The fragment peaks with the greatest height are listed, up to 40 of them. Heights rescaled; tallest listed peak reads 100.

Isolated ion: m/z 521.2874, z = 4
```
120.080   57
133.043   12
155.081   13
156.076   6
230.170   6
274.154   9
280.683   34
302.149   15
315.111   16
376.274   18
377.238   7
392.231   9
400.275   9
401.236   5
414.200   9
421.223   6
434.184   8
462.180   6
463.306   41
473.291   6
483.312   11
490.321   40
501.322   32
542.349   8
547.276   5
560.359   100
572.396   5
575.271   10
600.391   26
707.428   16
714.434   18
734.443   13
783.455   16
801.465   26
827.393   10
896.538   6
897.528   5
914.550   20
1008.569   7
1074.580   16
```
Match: (+229.16)-GITVNSIC(+57.02)PGFFPSK(+229.16)
How sure: 90%
Runners-up: none
Mods: a TMT 6/10/11-plex tag on the N-terminus, carbamidomethylation on C8 and a TMT 6/10/11-plex tag on K15 | Theoretical neutral mass: 2081.1385 Da | Intensity explained: 79% | Taxon: Chaetomium thermophilum | Residues whose order the peaks leave open: G1-I2, P9-F11
Labelled peaks: immonium F = 120.08, immonium C(cam) = 133.04, int. PG = 155.08, whole tag = 230.17, y3 2+ = 280.68, int. PGF = 302.15, int. C(+57.02)PG = 315.11, y1 = 376.27, b2 = 400.28, int. C(+57.02)PGF = 462.18, y2 = 463.31, b3-H2O = 483.31, b3 = 501.32, y3-H2O = 542.35, y3 = 560.36, a4 = 572.40, b4 = 600.39, y4 = 707.43, b5 = 714.43, b6-H2O = 783.46, b6 = 801.47, b7-H2O = 896.54, b7-NH3 = 897.53, b7 = 914.55, y7 = 1008.57, b8 = 1074.58

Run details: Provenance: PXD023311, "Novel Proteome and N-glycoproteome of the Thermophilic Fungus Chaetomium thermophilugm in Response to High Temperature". Origin (species): Thermochaetoides thermophila. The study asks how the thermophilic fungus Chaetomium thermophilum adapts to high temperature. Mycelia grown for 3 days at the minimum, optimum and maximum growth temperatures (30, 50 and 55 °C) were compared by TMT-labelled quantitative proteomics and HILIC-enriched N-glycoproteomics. Sample conditions: strain: CGMCC 3.17990; material: mycelium; medium: CCM medium; time: 3 days growth; temperature: 30, 50 and 55 °C mixed in one TMT set; fraction: 13. Protein digestion was performed with trypsin. Fragmentation by HCD; spectra measured on Q Exactive Plus.